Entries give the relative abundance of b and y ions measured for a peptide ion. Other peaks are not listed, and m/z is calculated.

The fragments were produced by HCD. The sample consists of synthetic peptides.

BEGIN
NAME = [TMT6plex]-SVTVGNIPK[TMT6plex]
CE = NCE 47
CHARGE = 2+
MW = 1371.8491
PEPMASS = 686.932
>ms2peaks
317.202:72 b1,
376.276:23 y1,
416.271:40 b2,
473.328:100 y2,
517.318:52 b3,
586.413:4 y3,
616.387:17 b4,
673.408:31 b5,
700.456:2 y4,
757.477:4 y5,
787.451:39 b6,
856.545:2 y6,
900.535:2 b7
END

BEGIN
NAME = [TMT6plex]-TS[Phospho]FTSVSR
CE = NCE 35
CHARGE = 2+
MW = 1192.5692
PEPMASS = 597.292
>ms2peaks
175.119:100 y1,
262.151:25 y2,
331.218:39 b1,
361.219:15 y3,
448.251:28 y4,
498.216:14 b2,
549.299:48 y5,
645.285:2 b3,
696.367:69 y6,
863.366:3 y7,
1019.465:2 b7
END

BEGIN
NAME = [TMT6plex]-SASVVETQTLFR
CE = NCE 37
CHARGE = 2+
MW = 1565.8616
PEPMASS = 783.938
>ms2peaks
175.119:95 y1,
317.202:58 b1,
322.187:16 y2,
388.239:42 b2,
435.271:16 y3,
475.271:68 b3,
536.319:11 y4,
574.340:100 b4,
664.378:11 y5,
673.408:95 b5,
765.425:68 y6,
802.451:95 b6,
894.468:32 y7,
903.498:37 b7,
993.536:47 y8,
1031.557:21 b8,
1092.605:26 y9,
1132.605:21 b9,
1179.637:47 y10,
1245.689:5 b10,
1250.674:47 y11,
1392.757:21 b11
END

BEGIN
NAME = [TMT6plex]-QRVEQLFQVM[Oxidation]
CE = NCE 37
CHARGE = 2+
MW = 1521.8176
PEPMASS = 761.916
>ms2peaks
166.053:33 y1,
265.122:17 y2,
358.229:4 b1,
435.753:23 b5^2,
492.295:34 b6^2,
514.330:4 b2,
565.830:50 b7^2,
629.859:100 b8^2,
679.393:16 b9^2,
742.441:14 b4,
870.500:18 b5,
983.584:22 b6,
1130.652:34 b7,
1258.711:20 b8
END

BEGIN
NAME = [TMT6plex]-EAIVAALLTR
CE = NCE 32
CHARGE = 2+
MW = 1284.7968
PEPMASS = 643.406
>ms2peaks
175.119:7 y1,
359.213:6 b1,
430.250:4 b2,
543.334:4 b3,
642.402:4 b4,
644.409:100 y6,
713.440:4 b5,
743.477:4 y7,
784.477:8 b6,
856.561:3 y8,
897.561:6 b7,
927.599:6 y9,
1010.645:3 b8,
1111.692:2 b9
END

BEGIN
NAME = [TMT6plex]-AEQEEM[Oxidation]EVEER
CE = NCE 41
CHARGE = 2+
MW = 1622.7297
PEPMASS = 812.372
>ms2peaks
175.119:100 y1,
301.207:46 b1,
304.162:100 y2,
430.250:57 b2,
433.204:11 y3,
532.273:38 y4,
558.308:46 b3,
661.315:18 y5,
687.351:60 b4,
816.394:67 b5,
937.393:1 y7,
963.429:3 b6,
1092.472:4 b7
END

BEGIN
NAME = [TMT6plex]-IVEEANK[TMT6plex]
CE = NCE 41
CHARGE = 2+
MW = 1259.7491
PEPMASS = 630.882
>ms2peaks
343.254:100 b1,
376.276:63 y1,
442.323:38 b2,
490.319:31 y2,
561.356:36 y3,
571.365:46 b3,
690.398:41 y4,
700.408:45 b4,
771.445:26 b5,
819.441:43 y5,
885.488:14 b6,
918.509:63 y6
END

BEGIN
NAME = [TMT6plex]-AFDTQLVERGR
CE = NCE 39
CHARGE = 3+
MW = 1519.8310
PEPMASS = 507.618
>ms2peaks
175.119:13 y1,
194.624:22 y3^2,
232.140:16 y2,
259.146:2 y4^2,
301.207:18 b1,
308.680:6 y5^2,
365.222:6 y6^2,
388.242:7 y3,
429.251:5 y7^2,
448.276:25 b2,
479.775:100 y8^2,
517.284:7 y4,
537.289:5 y9^2,
563.303:95 b3,
610.823:11 y10^2,
616.353:9 y5,
645.356:4 b9^2,
664.350:22 b4,
673.867:9 b10^2,
729.437:6 y6,
792.409:22 b5,
905.493:5 b6,
1004.561:1 b7,
1133.604:1 b8
END

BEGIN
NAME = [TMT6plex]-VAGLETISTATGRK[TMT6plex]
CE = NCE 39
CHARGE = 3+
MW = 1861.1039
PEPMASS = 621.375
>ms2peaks
295.203:7 y3^2,
329.239:75 b1,
345.727:4 y4^2,
376.276:48 y1,
381.245:7 y5^2,
400.276:33 b2,
431.769:11 y6^2,
457.297:41 b3,
475.285:13 y7^2,
531.827:11 y8^2,
570.381:44 b4,
582.351:35 y9^2,
589.398:7 y3,
646.872:16 y10^2,
690.446:9 y4,
699.424:68 b5,
703.414:11 y11^2,
731.925:35 y12^2,
743.925:15 b13^2,
761.483:12 y5,
767.444:100 y13^2,
800.472:65 b6,
862.531:15 y6,
913.556:9 b7,
949.563:39 y7,
1000.588:7 b8,
1062.647:12 y8,
1163.695:11 y9,
1292.737:7 y10,
1462.843:4 y12,
1533.880:3 y13
END

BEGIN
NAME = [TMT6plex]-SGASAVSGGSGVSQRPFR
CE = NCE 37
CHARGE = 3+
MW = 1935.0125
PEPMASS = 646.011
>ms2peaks
175.119:33 y1,
317.202:8 b1,
419.240:42 y3,
445.261:17 b3,
532.293:25 b4,
575.341:17 y4,
603.330:100 b5,
617.818:17 y12^2,
702.398:42 b6,
703.400:17 y5,
746.387:17 y15^2,
759.397:25 b15^2,
789.430:17 b7,
790.432:17 y6,
810.416:17 y17^2,
881.458:25 b17^2,
1047.527:17 b11,
1234.629:8 y12
END

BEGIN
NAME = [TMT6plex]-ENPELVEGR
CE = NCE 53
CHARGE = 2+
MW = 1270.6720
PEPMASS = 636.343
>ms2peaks
175.119:46 y1,
232.140:76 y2,
359.213:56 b1,
361.183:9 y3,
460.251:5 y4,
473.256:100 b2,
570.308:12 b3,
573.336:10 y5,
699.351:34 b4,
702.378:2 y6,
799.431:4 y7,
812.435:4 b5,
913.474:1 y8
END